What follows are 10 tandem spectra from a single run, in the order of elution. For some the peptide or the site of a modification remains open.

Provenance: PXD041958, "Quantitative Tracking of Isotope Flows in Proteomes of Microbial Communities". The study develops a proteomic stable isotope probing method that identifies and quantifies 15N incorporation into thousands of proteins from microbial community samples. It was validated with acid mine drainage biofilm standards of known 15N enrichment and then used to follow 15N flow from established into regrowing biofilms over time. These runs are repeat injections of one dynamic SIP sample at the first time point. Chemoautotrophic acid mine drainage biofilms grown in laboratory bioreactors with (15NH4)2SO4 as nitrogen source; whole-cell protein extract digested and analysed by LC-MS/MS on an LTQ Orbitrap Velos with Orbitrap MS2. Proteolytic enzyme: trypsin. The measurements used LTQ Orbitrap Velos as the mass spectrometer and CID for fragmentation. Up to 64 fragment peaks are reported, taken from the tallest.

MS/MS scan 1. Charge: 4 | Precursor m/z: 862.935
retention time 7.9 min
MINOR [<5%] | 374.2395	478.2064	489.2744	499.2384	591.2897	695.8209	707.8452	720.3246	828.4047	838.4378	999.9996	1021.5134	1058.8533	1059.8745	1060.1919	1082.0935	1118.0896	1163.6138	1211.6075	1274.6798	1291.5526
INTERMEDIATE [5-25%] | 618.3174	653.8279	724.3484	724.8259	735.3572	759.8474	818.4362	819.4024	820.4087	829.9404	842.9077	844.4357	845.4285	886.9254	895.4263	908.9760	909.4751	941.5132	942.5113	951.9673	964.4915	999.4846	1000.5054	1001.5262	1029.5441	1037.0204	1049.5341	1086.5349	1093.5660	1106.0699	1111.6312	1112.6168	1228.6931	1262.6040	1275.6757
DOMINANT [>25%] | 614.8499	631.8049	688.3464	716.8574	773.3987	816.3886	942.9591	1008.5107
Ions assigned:
y4 489.27
y5 +E 618.32
y7 +SL 818.44
y11 1262.60
y11 2+ 631.80
y12 2+ +I 688.35
y13 2+ +G 716.86
y14 2+ +L 773.40
y15 2+ +I 829.94
y17 2+ +AS 908.98
y20 2+ +GAI 1029.54
b13 1291.55
y13-H2O 2+ 707.85
y17 2+ iso1 909.48
Match: EVGGTDLATNMAMVGAIASILGIPSMESLEQSVR selected as M+1
Assignment confidence: 90%
Share of listed intensity explained: 37%

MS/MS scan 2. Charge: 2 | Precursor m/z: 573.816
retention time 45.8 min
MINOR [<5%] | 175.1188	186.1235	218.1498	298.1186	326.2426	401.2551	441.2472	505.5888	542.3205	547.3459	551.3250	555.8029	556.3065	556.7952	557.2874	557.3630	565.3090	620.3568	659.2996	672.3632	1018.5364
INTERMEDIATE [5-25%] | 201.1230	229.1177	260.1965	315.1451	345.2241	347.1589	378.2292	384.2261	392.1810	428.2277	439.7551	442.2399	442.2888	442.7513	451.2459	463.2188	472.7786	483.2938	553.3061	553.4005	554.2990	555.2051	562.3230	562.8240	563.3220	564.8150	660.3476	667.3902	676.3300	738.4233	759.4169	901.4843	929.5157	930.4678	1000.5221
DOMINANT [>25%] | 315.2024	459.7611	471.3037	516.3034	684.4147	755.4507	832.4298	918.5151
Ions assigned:
y2 +AK 218.15
y3 +P 315.20
y4 +R 471.30
y6 +NV 684.41
y7 +A 755.45
y7 2+ 378.23
y8 +Y 918.52
y8 2+ 459.76
y9 2+ +L 516.30
b2 +DL 229.12
b3 +Y 392.18
b4 +A 463.22
b6 +NV 676.33
b7 +R 832.43
b9 +PA 1000.52
y6-NH3 667.39
y7-NH3 738.42
y8-NH3 901.48
y8-NH3 2+ 451.25
b6-NH3 659.30
a2 201.12
precursor-H2O 2+ 564.82
precursor-NH3 2+ 565.31
Match: DLYANVRPAK
Assignment confidence: 99%
Share of listed intensity explained: 65%

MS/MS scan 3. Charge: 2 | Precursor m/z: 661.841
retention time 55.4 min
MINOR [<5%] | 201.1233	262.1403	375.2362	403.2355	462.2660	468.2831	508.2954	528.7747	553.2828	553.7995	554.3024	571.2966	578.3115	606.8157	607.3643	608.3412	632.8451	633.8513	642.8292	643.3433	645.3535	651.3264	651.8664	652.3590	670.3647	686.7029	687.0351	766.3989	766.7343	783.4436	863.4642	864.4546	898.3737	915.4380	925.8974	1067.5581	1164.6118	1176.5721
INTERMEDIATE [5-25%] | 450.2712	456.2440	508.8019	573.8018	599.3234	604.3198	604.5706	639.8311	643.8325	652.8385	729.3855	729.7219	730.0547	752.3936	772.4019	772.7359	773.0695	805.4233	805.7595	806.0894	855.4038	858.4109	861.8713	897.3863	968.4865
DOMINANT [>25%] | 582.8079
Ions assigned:
y2 +N[Deamidated]K 262.14
y5 +AFK 608.34
y7 +GS 752.39
y8 +C 855.40
y9 +L 968.49
y10 +V 1067.56
y11 +P 1164.61
y11 2+ 582.81
b5 468.28
b6 +C 571.30
b12 1176.57
y11-H2O 2+ 573.80
b5-H2O 450.27
b6-H2O 553.28
b10-H2O 915.44
precursor-H2O 2+ 652.84
Match: GTPVLCGSAFKN[Deamidated]K
Assignment confidence: 98%
Share of listed intensity explained: 40%

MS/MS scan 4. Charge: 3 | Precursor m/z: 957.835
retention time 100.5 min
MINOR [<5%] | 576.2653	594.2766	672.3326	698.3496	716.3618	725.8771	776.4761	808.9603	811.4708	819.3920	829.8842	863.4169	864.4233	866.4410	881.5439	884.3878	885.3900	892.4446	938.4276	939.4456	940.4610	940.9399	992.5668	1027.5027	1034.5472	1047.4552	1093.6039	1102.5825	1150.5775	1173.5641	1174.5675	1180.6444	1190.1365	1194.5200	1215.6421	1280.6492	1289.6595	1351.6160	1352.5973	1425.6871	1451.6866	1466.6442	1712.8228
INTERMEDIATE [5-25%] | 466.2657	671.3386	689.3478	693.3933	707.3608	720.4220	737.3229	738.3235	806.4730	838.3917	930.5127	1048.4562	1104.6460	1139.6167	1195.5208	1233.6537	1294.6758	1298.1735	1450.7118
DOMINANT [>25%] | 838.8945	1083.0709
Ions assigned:
y8 866.44
y21 2+ 1034.55
y22 2+ +P 1083.07
y23 2+ +L 1139.62
y24 2+ +T 1190.14
y25 2+ +S 1233.65
y26 2+ +E 1298.17
b5 594.28
b6 +L 707.36
y26-NH3 2+ 1289.66
b5-H2O 576.27
b6-H2O 689.35
Match: YIESTLPGLYELAIGGTAVGTGLN[Deamidated]AHPR
Assignment confidence: 80%

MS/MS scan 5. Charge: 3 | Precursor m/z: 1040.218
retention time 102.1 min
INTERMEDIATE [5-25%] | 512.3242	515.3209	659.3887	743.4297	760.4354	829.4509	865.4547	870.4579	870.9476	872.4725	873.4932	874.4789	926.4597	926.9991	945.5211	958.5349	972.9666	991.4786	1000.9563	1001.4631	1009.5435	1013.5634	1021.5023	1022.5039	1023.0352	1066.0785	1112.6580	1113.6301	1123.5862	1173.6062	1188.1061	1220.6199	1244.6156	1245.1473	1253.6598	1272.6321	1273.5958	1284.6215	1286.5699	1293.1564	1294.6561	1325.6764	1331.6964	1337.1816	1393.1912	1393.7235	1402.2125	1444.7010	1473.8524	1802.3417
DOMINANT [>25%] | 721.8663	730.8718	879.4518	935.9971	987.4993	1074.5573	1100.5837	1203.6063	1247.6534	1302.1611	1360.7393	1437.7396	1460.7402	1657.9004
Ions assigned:
y5 515.32
y7 +ID 743.43
y8 +E 872.47
y9 +D 987.50
y10 +I 1100.58
y11 +F 1247.65
y12 +I 1360.74
y15 +PSI 1657.90
y15 2+ 829.45
b4 512.32
b5 +F 659.39
b6 +T 760.44
b7 +N 874.48
b8 +A 945.52
b9 +E 1074.56
b10 +E 1203.61
b11 +K 1331.70
b12 +E 1460.74
b12 2+ 730.87
b15 2+ +PSI 879.45
b16 2+ +I 936.00
b17 2+ +F 1009.54
b18 2+ +I 1066.08
b19 2+ +D 1123.59
b20 2+ +E 1188.11
b22 2+ +ID 1302.16
b24 2+ +SI 1402.21
b25 2+ +A 1437.74
y23-H2O 2+ 1294.66
b12-H2O 2+ 721.87
b15-H2O 2+ 870.46
b15-NH3 2+ 870.95
b16-H2O 2+ 927.00
b22-H2O 2+ 1293.16
b23-NH3 2+ 1337.18
b24-NH3 2+ 1393.72
Match: LREIFTNAEEKEPSIIFIDEIDSIAPK selected as M+1
Assignment confidence: 99%
Share of listed intensity explained: 78%

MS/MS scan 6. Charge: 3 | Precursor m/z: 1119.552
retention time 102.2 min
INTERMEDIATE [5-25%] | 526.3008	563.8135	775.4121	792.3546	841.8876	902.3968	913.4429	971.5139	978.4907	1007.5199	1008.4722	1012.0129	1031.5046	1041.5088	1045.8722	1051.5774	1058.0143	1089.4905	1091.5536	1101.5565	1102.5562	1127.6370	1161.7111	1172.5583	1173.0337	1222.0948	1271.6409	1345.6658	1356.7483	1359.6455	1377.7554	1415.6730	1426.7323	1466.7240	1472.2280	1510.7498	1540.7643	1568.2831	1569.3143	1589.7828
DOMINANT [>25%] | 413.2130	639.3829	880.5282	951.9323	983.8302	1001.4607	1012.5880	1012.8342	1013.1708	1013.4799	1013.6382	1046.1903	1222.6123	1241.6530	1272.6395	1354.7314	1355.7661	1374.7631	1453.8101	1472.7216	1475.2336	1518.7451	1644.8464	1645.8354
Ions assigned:
y3 +HEK 413.21
y4 +I 526.30
y5 +L 639.38
y8 +PYI 1012.59
y9 2+ +N 563.81
y10 +D 1241.65
y11 +L 1354.73
y12 +V 1453.81
y20 2+ 1222.09
y21 2+ +V 1271.64
y23 2+ +YF 1426.73
y24 2+ +P 1475.23
y25 2+ +S 1518.75
y25 3+ 1012.83
y26 2+ +V 1568.28
b8 913.44
b15 2+ 902.40
b16 2+ +V 951.93
b17 2+ +V 1001.46
b18 2+ +L 1058.01
b20 2+ +DN 1172.56
b24 2+ 1415.67
b25 2+ +I 1472.23
b26 2+ +H 1540.76
y24-NH3 2+ 1466.72
y25 3+ iso1 1013.17
b25 2+ iso1 1472.72
Match: GYVSPYFVTDQ[Deamidated]ERMEVVLDNPYILIHEK selected as M+1
Assignment confidence: 90%
Share of listed intensity explained: 55%

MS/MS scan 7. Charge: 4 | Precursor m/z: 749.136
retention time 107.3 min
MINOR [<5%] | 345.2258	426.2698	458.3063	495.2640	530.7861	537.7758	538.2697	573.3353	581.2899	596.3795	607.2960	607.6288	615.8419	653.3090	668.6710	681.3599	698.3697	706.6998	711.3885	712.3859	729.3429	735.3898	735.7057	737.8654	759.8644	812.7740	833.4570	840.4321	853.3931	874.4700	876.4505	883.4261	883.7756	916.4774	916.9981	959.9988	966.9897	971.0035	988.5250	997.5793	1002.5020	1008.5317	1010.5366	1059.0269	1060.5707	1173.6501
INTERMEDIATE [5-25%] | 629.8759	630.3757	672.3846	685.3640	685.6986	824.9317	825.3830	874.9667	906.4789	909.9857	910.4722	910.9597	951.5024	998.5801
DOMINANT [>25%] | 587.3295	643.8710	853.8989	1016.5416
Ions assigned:
y3 +VAR 345.23
y4 +I 458.31
y9 2+ 537.78
y10 2+ +S 581.29
y13 2+ +DEL 759.86
y14 2+ +M 825.38
y15 2+ +G 853.90
y16 3+ +L 607.30
y17 2+ +I 966.99
y18 2+ +A 1002.50
y18 3+ 668.67
y19 2+ +I 1059.03
b7 876.45
b8 2+ +I 495.26
b9 +A 1060.57
b9 2+ 530.79
b10 +I 1173.65
b10 2+ 587.33
b11 2+ +L 643.87
b12 2+ +G 672.38
b16 2+ 916.48
b17 2+ +S 960.00
b23 3+ 883.43
y16 3+ iso1 607.63
Match: YKDLQDIIAILGMDELSEDDKQ[Deamidated]IVAR selected as M+1
Assignment confidence: 75%

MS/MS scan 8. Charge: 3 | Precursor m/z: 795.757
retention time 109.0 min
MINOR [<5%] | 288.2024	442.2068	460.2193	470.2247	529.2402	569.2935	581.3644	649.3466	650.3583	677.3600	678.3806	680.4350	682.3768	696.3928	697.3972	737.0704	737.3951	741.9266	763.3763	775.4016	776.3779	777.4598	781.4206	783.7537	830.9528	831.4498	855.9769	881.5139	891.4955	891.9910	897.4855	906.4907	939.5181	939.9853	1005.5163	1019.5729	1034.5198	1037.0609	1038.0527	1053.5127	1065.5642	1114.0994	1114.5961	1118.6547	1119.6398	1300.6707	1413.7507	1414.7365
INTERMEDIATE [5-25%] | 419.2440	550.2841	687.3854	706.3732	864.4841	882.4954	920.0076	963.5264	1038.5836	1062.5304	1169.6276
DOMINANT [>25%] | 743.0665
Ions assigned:
y14 2+ 741.93
y16 2+ +DL 855.98
y17 2+ +A 891.50
y18 2+ +G 920.01
y19 2+ +S 963.53
y20 2+ +F 1037.06
y21 2+ +G 1065.56
y22 2+ +P 1114.10
y22 3+ 743.07
b5 460.22
b14 1300.67
y13-H2O 2+ 697.40
y17-H2O 2+ 882.50
b5-H2O 442.21
b6-H2O 529.24
y17 2+ iso1 891.99
y22 2+ iso1 1114.60
Match: GTPGFSGADLANLVN[Deamidated]EAALLAARR
Assignment confidence: 45%
Close rivals: GTPGFSGADLAN[Deamidated]LVNEAALLAARR, probability 30%
Too few site-determining ions to place the modification firmly.

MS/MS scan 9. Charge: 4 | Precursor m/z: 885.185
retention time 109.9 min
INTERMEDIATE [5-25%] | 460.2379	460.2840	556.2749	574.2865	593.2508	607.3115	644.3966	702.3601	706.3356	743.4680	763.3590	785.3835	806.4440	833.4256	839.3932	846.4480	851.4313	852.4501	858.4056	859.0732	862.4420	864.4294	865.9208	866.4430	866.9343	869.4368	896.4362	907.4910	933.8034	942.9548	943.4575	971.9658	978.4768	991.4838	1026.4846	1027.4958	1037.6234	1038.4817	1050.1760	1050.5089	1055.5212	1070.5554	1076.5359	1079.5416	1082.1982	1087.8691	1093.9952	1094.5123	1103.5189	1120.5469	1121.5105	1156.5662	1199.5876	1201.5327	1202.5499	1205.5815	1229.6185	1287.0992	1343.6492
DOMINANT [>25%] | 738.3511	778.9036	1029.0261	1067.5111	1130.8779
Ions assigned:
y4 460.28
y5 +M[Oxidation] 607.31
y6 +M 738.35
y7 +L 851.43
y9 +DL 1079.54
y19 2+ 1067.51
y29 3+ 1027.50
b15 2+ 702.36
b23 2+ 1120.55
b25 2+ +AF 1229.62
b26 2+ +D 1287.10
b26 3+ 858.41
b27 2+ +L 1343.65
b28 3+ +L 933.80
b30 3+ +MM[Oxidation] 1026.48
b31 3+ +A 1050.18
b32 3+ +I 1087.87
b33 3+ +E 1130.88
y7-H2O 833.43
y20-NH3 2+ 1094.51
b12-NH3 2+ 556.27
b17-H2O 2+ 785.38
b31 3+ iso1 1050.51
Match: GKGLTTLVGDEGGFAPSLASHDEAFDLLMM[Oxidation]AIEK selected as M+1
Assignment confidence: 85%
Share of listed intensity explained: 39%

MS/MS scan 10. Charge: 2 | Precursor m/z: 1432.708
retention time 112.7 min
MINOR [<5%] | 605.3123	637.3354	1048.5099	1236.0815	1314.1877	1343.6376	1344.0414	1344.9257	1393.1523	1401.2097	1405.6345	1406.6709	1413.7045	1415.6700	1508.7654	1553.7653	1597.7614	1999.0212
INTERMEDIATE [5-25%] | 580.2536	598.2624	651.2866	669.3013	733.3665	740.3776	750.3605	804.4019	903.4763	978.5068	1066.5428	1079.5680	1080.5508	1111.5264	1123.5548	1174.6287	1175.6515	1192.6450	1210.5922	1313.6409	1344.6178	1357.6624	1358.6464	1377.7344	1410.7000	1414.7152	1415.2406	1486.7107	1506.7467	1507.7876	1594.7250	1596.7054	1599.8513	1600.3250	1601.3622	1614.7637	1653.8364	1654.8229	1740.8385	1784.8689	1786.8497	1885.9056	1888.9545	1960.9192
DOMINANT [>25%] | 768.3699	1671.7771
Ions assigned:
y5 605.31
y6 +Q 733.37
y7 +A 804.40
y8 +V 903.48
y9 +Y 1066.54
y10 +G 1123.55
y11 +S 1210.59
y12 +F 1357.66
y13 +E 1486.71
y14 +Q 1614.76
y15 +G 1671.78
y16 +L 1784.87
y17 +T 1885.91
y18 +L 1999.02
y19 2+ +P 1048.51
b5 598.26
b6 +A 669.30
b7 +V 768.37
b9 +PL 978.51
b10 +T 1079.57
b11 +L 1192.65
b13 +GQ 1377.73
b14 +E 1506.75
b15 +F 1653.84
b16 +S 1740.84
b18 +GY 1960.92
y14-NH3 1597.76
b5-H2O 580.25
b6-H2O 651.29
b7-H2O 750.36
b11-H2O 1174.63
a7 740.38
Match: THLMDAVPLTLGQEFSGYVAQLDMAR selected as M+1
Assignment confidence: 99%
Share of listed intensity explained: 71%